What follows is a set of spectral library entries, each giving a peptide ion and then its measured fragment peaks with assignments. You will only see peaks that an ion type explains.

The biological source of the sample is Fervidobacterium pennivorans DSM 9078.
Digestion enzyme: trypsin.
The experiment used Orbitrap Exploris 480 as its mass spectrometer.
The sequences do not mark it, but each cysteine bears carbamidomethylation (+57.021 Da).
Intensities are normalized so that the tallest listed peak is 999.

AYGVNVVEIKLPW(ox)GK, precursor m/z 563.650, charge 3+
> (1085.64 211) <y(9)>
> (986.57 192) <y(8)>
> (857.52 106) <y(7)>
> (744.44 85) <y(6)>
> (727.92 55) <y(13)^2>
> (649.88 70) <y(11)^2>
> (616.34 93) <y(5)>
> (543.32 60) <y(9)^2>
> (503.26 340) <y(4)>
> (485.25 39) <y(4)-H2O>
> (406.21 46) <y(3)>
> (370.21 117) <int(GVNV)>
> (313.19 42) <int(VNV)>
> (292.13 58) <b(3)>
> (271.14 265) <int(GVN)>
> (235.11 284) <b(2)>
> (207.11 891) <a(2)>
> (204.13 45) <y(2)>
> (186.12 145) <y(2)-H2O>
> (159.09 50) <immonium W>
> (147.11 95) <y(1)>
> (136.08 999) <immonium Y>
> (130.09 47) <y(1)-NH3>
> (129.10 475) <y(1)-H2O>
Chance of being right: 0.90

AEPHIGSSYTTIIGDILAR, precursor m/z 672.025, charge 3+
> (1144.52 105) <b(11)>
> (1126.51 272) <b(11)-H2O>
> (971.59 118) <y(9)>
> (870.54 189) <y(8)>
> (779.36 101) <b(8)>
> (757.46 875) <y(7)>
> (644.37 999) <y(6)>
> (587.35 148) <y(5)>
> (563.76 92) <b(11)-H2O^2>
> (548.28 90) <b(5)>
> (472.32 265) <y(4)>
> (359.24 95) <y(3)>
> (286.14 112) <int(IGD)>
> (201.09 199) <b(2)>
> (175.12 279) <y(1)>
> (173.09 141) <a(2)>
> (136.08 499) <immonium Y>
Chance of being right: 0.99

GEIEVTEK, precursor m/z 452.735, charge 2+
> (718.40 532) <y(6)>
> (605.31 608) <y(5)>
> (587.30 190) <y(5)-H2O>
> (476.27 372) <y(4)>
> (377.20 504) <y(3)>
> (276.15 158) <y(2)>
> (258.15 179) <y(2)-H2O>
> (187.07 627) <b(2)>
> (159.08 879) <a(2)>
> (147.11 367) <y(1)>
> (130.09 146) <y(1)-NH3>
> (129.10 999) <y(1)-H2O>
Chance of being right: 0.99

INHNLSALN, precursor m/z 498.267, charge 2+
> (863.47 38) <b(8)>
> (750.39 241) <b(7)>
> (733.37 173) <b(7)-NH3>
> (732.38 144) <b(7)-H2O>
> (679.35 67) <b(6)>
> (661.35 108) <b(6)-H2O>
> (592.32 123) <b(5)>
> (564.32 43) <a(5)>
> (479.24 165) <b(4)>
> (365.19 81) <b(3)>
> (246.15 137) <y(2)>
> (229.12 70) <y(2)-NH3>
> (133.06 999) <y(1)>
Chance of being right: 0.99